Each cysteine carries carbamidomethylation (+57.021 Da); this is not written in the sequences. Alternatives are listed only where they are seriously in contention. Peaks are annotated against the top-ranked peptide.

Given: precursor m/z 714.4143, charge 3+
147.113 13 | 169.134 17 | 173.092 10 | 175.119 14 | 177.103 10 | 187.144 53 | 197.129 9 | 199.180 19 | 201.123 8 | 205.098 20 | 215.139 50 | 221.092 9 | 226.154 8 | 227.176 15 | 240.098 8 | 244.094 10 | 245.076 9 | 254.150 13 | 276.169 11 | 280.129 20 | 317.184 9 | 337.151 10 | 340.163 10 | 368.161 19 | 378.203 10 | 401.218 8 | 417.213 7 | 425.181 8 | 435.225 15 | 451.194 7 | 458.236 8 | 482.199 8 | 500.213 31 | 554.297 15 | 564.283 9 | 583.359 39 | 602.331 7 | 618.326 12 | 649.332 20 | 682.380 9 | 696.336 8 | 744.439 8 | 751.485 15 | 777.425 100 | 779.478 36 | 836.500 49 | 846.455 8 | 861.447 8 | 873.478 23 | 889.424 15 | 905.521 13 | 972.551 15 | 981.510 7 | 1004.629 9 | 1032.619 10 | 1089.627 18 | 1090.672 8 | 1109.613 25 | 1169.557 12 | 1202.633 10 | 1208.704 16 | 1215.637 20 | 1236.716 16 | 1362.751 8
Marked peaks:
- 777.425: y6
- 836.500: b8
- 583.359: b5
- 779.478: b7
- 1109.613: y9
- 1236.716: b12
- 751.485: a7
- 254.150: internal-PVG
- 147.113: y1
- 905.521: y7
- 276.169: y4++
- 1032.619: b10
- 1004.629: a10
- 1362.751: y12
- 401.218: internal-PVGF
Top hit: RVVVEPVGPVGFKPETFRK (confidence 0.99)
Modified residues: none
Chemical formula: C100H161N27O25
Mass error: +2.5 ppm
Matched intensity: 35%
From protein: Large ribosomal subunit protein mL37 (MRPL37, Q9BZE1)
Location: 395-413
Measured neutral mass: 2140.221 Da
Order taken from the database: R1-E5, P6-V7, P9-V10, G11-F12, P14-E15, T16-R18

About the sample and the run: The sample analysed here came from Homo sapiens. Experimental condition: material: cell line; strain: COV318. Proteins were subjected to digestion with trypsin. Method used for fragmentation: HCD.